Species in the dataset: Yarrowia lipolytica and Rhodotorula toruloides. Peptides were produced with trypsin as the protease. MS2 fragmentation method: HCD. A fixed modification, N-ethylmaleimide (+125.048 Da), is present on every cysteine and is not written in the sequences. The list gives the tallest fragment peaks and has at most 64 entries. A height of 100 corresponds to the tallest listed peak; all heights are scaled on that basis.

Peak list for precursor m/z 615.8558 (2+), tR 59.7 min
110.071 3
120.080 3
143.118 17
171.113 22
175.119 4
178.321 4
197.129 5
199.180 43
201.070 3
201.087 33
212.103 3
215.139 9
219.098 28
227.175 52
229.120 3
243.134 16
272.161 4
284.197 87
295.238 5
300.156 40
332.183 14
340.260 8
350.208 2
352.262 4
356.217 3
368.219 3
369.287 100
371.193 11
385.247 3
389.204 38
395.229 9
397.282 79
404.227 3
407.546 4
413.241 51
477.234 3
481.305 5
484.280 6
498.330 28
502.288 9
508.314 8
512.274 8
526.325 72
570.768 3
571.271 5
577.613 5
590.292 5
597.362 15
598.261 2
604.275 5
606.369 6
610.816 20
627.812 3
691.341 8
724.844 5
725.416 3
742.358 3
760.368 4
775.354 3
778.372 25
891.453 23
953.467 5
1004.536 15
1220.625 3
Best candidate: LLILSTADASAR, high
Modifications: none
Molecular formula: C53H95N15O18
Intensity explained: 19%
Backbone bonds with an ion: 7 of 11
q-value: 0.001
Neutral mass: 1229.697 Da
Residues whose order the peaks leave open: A7-D8, A9-A11
Fragment ions: 175.119 y1 | 199.180 a2 | 227.175 b2 | 340.260 b3 | 404.227 y4 | 590.292 y6 | 691.341 y7 | 760.368 y8-H2O | 778.372 y8 | 891.453 y9 | 1004.536 y10